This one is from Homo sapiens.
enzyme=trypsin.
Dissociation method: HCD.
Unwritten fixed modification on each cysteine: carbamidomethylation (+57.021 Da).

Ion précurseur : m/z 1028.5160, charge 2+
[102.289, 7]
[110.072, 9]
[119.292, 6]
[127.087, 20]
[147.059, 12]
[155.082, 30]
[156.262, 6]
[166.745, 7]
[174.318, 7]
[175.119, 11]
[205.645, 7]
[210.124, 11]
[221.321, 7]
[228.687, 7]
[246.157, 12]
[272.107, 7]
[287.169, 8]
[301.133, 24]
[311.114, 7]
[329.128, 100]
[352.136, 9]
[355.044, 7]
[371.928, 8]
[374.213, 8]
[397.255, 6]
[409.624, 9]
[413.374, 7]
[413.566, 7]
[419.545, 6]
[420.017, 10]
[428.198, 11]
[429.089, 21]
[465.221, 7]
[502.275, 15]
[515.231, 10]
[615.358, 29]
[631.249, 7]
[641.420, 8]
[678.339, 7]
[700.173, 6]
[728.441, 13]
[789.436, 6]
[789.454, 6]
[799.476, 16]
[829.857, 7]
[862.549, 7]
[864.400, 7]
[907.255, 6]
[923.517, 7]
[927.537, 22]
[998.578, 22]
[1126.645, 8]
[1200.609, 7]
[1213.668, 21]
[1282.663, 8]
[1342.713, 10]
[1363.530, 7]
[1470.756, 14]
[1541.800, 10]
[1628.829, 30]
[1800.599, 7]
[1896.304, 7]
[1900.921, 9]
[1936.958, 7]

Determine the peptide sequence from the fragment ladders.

A neutral mass of 2055.017 Da follows from the precursor at m/z 1028.5160 with charge 2+.

Series: y; read from: C-terminus; start: water plus a proton (19.018):
y1 175.119: +156.101 = R
y2 246.157: +71.038 = A
y3 374.213: +128.056 = Q
y4 502.275: +128.062 = Q
y5 615.358: +113.083 = L/I
y6 728.441: +113.083 = L/I
y7 799.476: +71.035 = A
y8 927.537: +128.061 = Q
y9 998.578: +71.041 = A
y10 1126.645: +128.067 = Q
y11 1213.668: +87.023 = S
y12 1342.713: +129.045 = E
y13 1470.756: +128.043 = Q
y14 1541.800: +71.044 = A
y15 1628.829: +87.029 = S
MH+ exceeds the last y ion by 427.20, corresponding to a gap, left open

Reading from the N-terminal end, the b series starts at a proton (1.007):
b(n) 329.128: +328.121 = a gap, left open
b(n) 428.198: +99.070 = V
b(n) 515.231: +87.033 = S

Together the steps give [328.121]VSAQESQAQALLQQAR, with each open stretch written as its mass. Leu and Ile weigh the same, so both are written L.

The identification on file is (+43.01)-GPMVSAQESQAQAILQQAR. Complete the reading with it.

(+43.01)-GPM accounts for the 328.121 gap (calc. 328.121).
The peptide's calculated mass is 2055.017 Da.

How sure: 0.99
Peak assignments:
329.13	b3
1628.83	y15
615.36	y5
301.13	a3
927.54	y8
998.58	y9
1213.67	y11
799.48	y7
502.28	y4
1470.76	y13
728.44	y6
246.16	y2
428.20	b4
175.12	y1
1342.71	y12
515.23	b5
1541.80	y14
374.21	y3
1126.65	y10
311.11	b3-H2O